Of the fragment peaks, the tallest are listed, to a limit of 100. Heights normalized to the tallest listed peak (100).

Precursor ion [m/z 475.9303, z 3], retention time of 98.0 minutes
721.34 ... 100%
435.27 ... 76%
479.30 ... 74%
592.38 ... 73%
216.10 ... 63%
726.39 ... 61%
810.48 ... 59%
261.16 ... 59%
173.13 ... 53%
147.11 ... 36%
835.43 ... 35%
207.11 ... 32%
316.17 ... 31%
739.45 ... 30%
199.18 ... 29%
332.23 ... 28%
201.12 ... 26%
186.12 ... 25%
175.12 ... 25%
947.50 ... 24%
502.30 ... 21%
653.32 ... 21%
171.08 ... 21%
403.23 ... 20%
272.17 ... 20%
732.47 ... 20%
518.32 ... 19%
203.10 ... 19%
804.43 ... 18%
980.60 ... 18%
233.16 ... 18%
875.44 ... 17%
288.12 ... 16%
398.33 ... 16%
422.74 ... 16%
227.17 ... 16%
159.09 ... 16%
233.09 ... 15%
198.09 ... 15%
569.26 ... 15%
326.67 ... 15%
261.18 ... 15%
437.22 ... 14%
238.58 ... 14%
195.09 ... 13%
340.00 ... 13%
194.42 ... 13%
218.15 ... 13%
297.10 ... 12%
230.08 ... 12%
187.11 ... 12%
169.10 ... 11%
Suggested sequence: TNTEGIAFLFK(+57.02)K (confidence 0.65); else TNTEGIAFLFKK(+57.02) (confidence 0.20)
Organism: Bdellovibrio bacteriovorus
Precursor neutral mass: 1424.769 Da
Peak identities, taking the likeliest candidate: 147.11 y1, 332.23 y2, 479.30 y3, 592.38 y4, 739.45 y5, 810.48 y6, 216.10 b2, 198.09 b2-H2O, 288.12 TEG internal

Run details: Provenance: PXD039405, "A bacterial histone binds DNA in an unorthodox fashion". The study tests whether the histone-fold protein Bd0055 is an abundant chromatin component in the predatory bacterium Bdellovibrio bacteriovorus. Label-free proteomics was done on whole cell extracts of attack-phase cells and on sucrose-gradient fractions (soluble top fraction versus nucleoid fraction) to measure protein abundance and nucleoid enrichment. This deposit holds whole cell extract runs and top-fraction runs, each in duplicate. Conditions of this sample: organism: Bdellovibrio bacteriovorus; material: cells; extract: whole cell extract; method: Q Exactive, HCD, 120 min gradient. The digesting enzyme was trypsin. The fragmentation method was HCD.